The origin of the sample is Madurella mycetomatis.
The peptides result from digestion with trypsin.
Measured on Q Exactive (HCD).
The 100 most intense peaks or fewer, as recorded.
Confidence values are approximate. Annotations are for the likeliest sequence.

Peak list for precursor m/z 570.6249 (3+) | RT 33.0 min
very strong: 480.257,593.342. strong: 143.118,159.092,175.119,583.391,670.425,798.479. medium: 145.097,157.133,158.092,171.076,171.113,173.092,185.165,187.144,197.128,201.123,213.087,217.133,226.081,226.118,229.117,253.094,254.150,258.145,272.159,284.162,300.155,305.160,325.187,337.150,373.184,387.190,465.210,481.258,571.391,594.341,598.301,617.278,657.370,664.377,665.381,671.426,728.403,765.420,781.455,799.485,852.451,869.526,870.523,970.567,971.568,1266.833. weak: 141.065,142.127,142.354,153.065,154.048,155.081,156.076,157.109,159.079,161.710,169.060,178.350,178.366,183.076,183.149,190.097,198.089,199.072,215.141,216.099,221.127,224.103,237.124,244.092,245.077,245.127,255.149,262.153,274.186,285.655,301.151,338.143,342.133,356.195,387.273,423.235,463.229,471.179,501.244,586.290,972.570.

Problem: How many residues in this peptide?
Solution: Length: 16 residues.

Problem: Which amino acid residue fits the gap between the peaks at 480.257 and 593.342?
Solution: The residue matching the gap of 113.085 is leucine or isoleucine (L/I), residue mass 113.084.

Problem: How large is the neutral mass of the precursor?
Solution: Neutral mass = 3 × (m/z − 1.00728) = 1708.853 Da.

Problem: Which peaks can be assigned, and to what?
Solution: 480.257 [y4+] | 593.342 [y5+] | 175.119 [y1+] | 664.377 [y6+] | 665.381 [y6+ isotope] | 598.301 [b5-H2O+] | 594.341 [y5+ isotope] | 254.150 [LGT-H2O internal] | 226.118 [b4-H2O++] | 481.258 [y4+ isotope] | 765.420 [y7+] | 272.159 [LGT internal] | 852.451 [y8+] | 226.081 [b2-H2O+] | 158.092 [y1-NH3+] | 305.160 [y2-NH3+] | 373.184 [PFQ internal] | 216.099 [a2+] | 463.229 [y4-NH3+] | 423.235 [y3+] | 244.092 [b2+] | 157.109 [y1-H2O+]

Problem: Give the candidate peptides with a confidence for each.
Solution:
* ENKPFQGGSTALGTFR: 99%

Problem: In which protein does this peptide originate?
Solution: Aspartate--tRNA ligase, mitochondrial (MMYC01_204267, A0A175W4J5), residues 202 to 217.

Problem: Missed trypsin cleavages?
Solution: No site was missed.